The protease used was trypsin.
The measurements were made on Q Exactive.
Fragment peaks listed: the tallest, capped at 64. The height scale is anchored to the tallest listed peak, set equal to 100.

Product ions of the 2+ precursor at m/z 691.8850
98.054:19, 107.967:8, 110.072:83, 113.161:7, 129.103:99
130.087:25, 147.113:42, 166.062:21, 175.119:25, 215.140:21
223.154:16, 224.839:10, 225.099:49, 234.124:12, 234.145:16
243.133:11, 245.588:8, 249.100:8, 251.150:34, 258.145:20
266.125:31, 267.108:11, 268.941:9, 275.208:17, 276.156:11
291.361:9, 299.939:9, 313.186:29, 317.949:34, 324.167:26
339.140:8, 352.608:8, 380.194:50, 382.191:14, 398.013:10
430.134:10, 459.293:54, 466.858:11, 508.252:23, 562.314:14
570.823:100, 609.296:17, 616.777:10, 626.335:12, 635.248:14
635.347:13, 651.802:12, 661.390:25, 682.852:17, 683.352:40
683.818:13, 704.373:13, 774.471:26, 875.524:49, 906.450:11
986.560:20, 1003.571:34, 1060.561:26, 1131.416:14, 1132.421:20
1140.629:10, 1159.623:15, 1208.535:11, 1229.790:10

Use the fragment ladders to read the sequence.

The precursor ion at m/z 691.8850 carries charge 2+, so its neutral mass is 1381.755 Da.

Here is the y series, read from the C-terminus and starting from water plus a proton (19.018):
y1 147.113: +128.095 = K
y2 275.208: +128.095 = K
y4 459.293: +184.085 = a mass that would fit P + S
y6 661.390: +202.097 = a mass that would fit A + M, or C + V, or T + T
y7 774.471: +113.081 = L/I
y8 875.524: +101.053 = T
y9 1003.571: +128.047 = Q
y10 1140.629: +137.058 = H
Delta mass, final y ion to intact peptide (MH+): 242.13 = a mass that would fit E + L/I, or K + N

b ladder (N-terminus first), start = proton (1.007):
b2 243.133: +242.126 = a mass that would fit E + L/I, or K + N
b3 380.194: +137.061 = H
b4 508.252: +128.058 = Q
b5 609.296: +101.044 = T

These singly charged ions give only part of the sequence: [242.126 Da]HQTL[202.097 Da][184.085 Da]KK. Mass does not tell L from I, so L stands for either.

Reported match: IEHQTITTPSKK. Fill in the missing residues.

242.126 = IE (calculated 242.127)
202.097 = TT (calculated 202.095)
184.085 = PS (calculated 184.085)
Whole peptide: calculated 1381.757 Da, measured 1381.755.

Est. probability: 99%
Assigned peaks: 570.82 = y10 2+ | 129.10 = y1-H2O | 110.07 = immonium H | 459.29 = y4 | 380.19 = b3 | 875.52 = y8 | 147.11 = y1 | 1003.57 = y9 | 266.13 = int HQ | 313.19 = int PSK | 774.47 = y7 | 661.39 = y6 | 130.09 = y1-NH3 | 508.25 = b4 | 215.14 = a2 | 986.56 = y9-NH3 | 609.30 = b5 | 275.21 = y2 | 562.31 = y10-NH3 2+ | 635.35 = y11 2+ | 704.37 = b6-H2O | 626.34 = y11-H2O 2+ | 267.11 = int EH | 243.13 = b2 | 1140.63 = y10 | 249.10 = int EH-H2O